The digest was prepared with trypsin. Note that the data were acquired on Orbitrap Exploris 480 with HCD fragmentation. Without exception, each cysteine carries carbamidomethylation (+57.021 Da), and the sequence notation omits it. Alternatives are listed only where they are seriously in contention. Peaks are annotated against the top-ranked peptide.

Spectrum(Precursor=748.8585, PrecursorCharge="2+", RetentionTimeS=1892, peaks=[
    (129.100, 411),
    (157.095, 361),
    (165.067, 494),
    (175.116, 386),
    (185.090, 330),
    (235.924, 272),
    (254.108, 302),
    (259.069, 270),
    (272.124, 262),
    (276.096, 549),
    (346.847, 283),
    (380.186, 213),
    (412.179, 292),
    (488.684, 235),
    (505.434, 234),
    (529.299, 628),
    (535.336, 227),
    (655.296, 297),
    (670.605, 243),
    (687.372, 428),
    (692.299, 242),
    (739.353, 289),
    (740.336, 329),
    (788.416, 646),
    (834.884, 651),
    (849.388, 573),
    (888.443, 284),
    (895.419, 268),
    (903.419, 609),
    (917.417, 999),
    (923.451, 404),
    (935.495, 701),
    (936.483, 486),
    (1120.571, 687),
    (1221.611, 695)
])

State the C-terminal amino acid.
R, arginine.

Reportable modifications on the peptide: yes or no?
Yes, report oxidation on M1.

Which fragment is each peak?
175.116 is y1; 529.299 is y5; 687.372 is y7; 788.416 is y8; 935.495 is y9; 1120.571 is y11; 1221.611 is y12; 276.096 is b2; 259.069 is b2-NH3; 740.336 is precursor-NH3 2+

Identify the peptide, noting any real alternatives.
M[Oxidation]QTGQFTSAPSAVR
Reliability: near certain
Runners-up: none

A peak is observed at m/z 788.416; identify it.
The peak at m/z 788.416 is assigned to y8, which represents the last 8 residues (TSAPSAVR), charge 1+.

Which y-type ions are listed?
y1, y5, y7, y8, y9, y11 and y12.